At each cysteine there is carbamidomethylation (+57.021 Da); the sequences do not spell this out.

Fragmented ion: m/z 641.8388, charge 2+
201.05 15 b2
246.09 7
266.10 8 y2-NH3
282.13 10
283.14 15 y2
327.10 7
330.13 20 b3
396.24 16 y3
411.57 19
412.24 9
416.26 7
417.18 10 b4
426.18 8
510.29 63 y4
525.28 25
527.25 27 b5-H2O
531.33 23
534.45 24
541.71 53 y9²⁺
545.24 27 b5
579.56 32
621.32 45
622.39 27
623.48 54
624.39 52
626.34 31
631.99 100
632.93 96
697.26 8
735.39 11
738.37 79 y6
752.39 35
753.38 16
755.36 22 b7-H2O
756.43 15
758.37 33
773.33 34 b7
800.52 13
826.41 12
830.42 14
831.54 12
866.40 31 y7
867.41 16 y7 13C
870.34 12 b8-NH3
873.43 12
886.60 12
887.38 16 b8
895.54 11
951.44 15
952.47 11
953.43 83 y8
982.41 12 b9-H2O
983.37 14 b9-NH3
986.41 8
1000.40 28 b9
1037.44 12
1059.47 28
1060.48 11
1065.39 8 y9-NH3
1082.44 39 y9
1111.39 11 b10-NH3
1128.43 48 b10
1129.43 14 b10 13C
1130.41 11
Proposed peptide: SLESQVENLQK(+8.01)
Certainty: very strong, 99%
PTMs: a heavy SILAC label on K11
Formula: C47[13C]6H91N13[15N]2O21
Calculated mass: 1281.6656 Da
Mass error: -2.0 ppm
Explained intensity: 45%
Backbone bonds with an ion: 8 of 10
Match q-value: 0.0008
Protein match: Nucleoprotein TPR (TPR, P12270)
Neutral mass: 1281.663 Da
Order taken from the database: S1-L2, V6-E7

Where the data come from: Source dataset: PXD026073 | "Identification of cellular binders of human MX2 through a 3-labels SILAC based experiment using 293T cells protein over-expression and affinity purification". Sampled organism(s): Homo sapiens. The study searches for cellular proteins that bind the interferon-induced antiviral protein MX2 in human 293T cells. Tagged MX2, MX1, the MX2 R11-13A mutant, GFP or GFP fused to the MX2 amino-terminal domain, or empty vector were over-expressed in cells labelled by 3-plex SILAC, affinity purified, pooled and compared by binding protein ratios. Experimental condition: strain: 293T; material: cell lysate; extract: streptavidin affinity purification. Proteins were digested with trypsin. Recorded on LTQ Orbitrap Velos. Expect fragment mass errors of up to 0.5 m/z.